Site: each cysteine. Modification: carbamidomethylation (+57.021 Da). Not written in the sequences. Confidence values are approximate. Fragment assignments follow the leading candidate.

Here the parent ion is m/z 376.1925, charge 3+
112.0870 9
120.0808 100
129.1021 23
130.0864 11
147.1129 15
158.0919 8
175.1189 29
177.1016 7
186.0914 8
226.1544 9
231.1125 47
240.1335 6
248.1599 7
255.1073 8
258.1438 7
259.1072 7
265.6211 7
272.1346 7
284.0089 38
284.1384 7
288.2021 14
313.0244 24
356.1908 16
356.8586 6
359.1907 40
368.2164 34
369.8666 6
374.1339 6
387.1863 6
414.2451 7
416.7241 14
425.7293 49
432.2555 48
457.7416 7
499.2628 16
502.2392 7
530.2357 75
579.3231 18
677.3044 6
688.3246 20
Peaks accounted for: y1 175.1189; y2 288.2021; y4 432.2555; y5 579.3231; y6^2 368.2164; y7^2 425.7293; y8^2 499.2628; y1-17 158.0919; y4-18 414.2451; y7-18^2 416.7241; b2-18 259.1072; b3-18 374.1339; b4-18 530.2357; b4-18^2 265.6211; b5-18 677.3044; int. GSI-18 240.1335; int. GSI 258.1438; int. DR 272.1346; immonium R-17 112.0870; immonium F 120.0808
Suggested sequence: EFDRFGSIR
Posterior probability: 99%
Close rivals: none
Chemical formula: C50H75N15O15
Theoretical neutral mass: 1125.5567 Da
Error: -0.9 ppm
Intensity explained: 60%
Bonds covered: 7 of 8
Organism: Homo sapiens
Observed mass: 1125.556 Da
Order not fixed by the main ion series: G6-S7

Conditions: Sampled organism(s): Homo sapiens. Digestion protease: trypsin. MS2 fragmentation method: HCD.